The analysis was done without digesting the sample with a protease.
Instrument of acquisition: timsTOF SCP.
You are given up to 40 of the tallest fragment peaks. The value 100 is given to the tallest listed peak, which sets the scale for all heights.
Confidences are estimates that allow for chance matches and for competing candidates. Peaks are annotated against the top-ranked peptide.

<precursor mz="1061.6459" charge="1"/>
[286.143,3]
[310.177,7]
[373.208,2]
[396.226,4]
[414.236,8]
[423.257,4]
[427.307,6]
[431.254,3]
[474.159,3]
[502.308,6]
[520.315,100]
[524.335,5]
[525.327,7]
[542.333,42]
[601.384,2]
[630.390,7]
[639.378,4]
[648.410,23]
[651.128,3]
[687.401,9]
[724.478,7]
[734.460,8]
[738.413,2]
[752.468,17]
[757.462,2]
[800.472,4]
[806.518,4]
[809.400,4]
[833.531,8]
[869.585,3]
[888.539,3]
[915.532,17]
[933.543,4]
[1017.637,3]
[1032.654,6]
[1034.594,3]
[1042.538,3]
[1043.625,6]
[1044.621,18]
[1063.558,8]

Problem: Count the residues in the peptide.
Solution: It has 9 residues.

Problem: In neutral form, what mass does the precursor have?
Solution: Mass (neutral) 1060.639 Da, computed as (m/z − 1.00728) × 1.

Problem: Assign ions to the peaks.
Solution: 310.177 y2, 423.257 y3, 520.315 y4, 648.410 y5, 833.531 y7, 286.143 b3, 414.236 b4, 542.333 b5, 639.378 b6, 752.468 b7, 915.532 b8, 502.308 y4-H2O, 396.226 b4-H2O, 734.460 b7-H2O, 724.478 a7, 1043.625 precursor-H2O, 1044.621 precursor-NH3, 427.307 internal LGKK

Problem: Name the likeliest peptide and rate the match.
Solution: DLGKKPIYK
Posterior probability: 99%

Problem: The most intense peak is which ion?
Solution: That peak, m/z 520.315, is y4: the last 4 residues (PIYK), charge 1+.

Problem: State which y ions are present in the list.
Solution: y2, y3, y4, y5 and y7.